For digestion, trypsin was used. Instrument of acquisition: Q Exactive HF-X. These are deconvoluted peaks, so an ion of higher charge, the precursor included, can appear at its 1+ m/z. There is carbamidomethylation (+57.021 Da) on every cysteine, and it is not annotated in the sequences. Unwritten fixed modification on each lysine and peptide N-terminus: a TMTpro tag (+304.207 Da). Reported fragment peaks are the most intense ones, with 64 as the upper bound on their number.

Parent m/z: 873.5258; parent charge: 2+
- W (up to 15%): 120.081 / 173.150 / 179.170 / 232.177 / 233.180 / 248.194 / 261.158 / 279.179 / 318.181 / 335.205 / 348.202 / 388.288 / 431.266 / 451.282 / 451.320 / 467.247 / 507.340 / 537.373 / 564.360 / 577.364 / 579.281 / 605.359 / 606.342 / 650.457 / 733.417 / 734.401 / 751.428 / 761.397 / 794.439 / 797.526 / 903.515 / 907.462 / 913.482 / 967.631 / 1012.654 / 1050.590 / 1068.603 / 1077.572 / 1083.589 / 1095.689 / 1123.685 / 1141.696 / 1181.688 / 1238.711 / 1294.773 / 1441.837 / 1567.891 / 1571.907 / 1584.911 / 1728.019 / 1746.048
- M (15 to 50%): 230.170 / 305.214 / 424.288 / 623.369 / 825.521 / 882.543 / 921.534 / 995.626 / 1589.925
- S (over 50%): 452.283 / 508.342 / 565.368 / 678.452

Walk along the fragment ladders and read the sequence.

The precursor appears at m/z 873.5258 with charge 2+; its neutral mass is 1745.037 Da.

The y series goes from the C-terminus, and its starting value is water plus a proton (19.018):
y1 451.320: +432.302 = K(+304.21)
y2 508.342: +57.022 = G
y3 623.369: +115.027 = D
y4 751.428: +128.059 = Q
y6 921.534: +170.106 = possibly A + V, or G + L/I
y7 1068.603: +147.069 = F
y8 1181.688: +113.085 = L/I
y9 1294.773: +113.085 = L/I
Between the last y ion and the whole peptide (MH+): 451.27 = F with the terminal +304.21

Start at 1.007 (a proton) and follow the b series from the N-terminus:
b1 452.283: +451.276 = F with the terminal +304.21
b2 565.368: +113.085 = L/I
b3 678.452: +113.084 = L/I
b4 825.521: +147.069 = F
b5 882.543: +57.022 = G
b6 995.626: +113.083 = L/I
b7 1123.685: +128.059 = Q
b8 1238.711: +115.026 = D
Mass difference, last b ion to MH+ minus H2O: 489.32 = possibly G + K(+304.21)

The sequence assigned to this spectrum is FLLFGIQDGK, and its computed mass is 1745.037 Da. Caveat: nothing in these steps tells L from I.

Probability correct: 99%
What each peak is:
| m/z | ion |
|---|---|
| 120.08 | imm. F |
| 261.16 | LF internal |
| 305.21 | cleaved tag |
| 318.18 | LFG internal |
| 424.29 | a(1) |
| 431.27 | LLFG internal |
| 451.32 | y(1) |
| 452.28 | b(1) |
| 508.34 | y(2) |
| 537.37 | a(2) |
| 565.37 | b(2) |
| 605.36 | y(3)-H2O |
| 606.34 | y(3)-NH3 |
| 623.37 | y(3) |
| 650.46 | a(3) |
| 678.45 | b(3) |
| 733.42 | y(4)-H2O |
| 734.40 | y(4)-NH3 |
| 751.43 | y(4) |
| 797.53 | a(4) |
| 825.52 | b(4) |
| 882.54 | b(5) |
| 921.53 | y(6) |
| 967.63 | a(6) |
| 995.63 | b(6) |
| 1050.59 | y(7)-H2O |
| 1068.60 | y(7) |
| 1095.69 | a(7) |
| 1123.69 | b(7) |
| 1181.69 | y(8) |
| 1238.71 | b(8) |
| 1294.77 | y(9) |
| 1746.05 | precursor |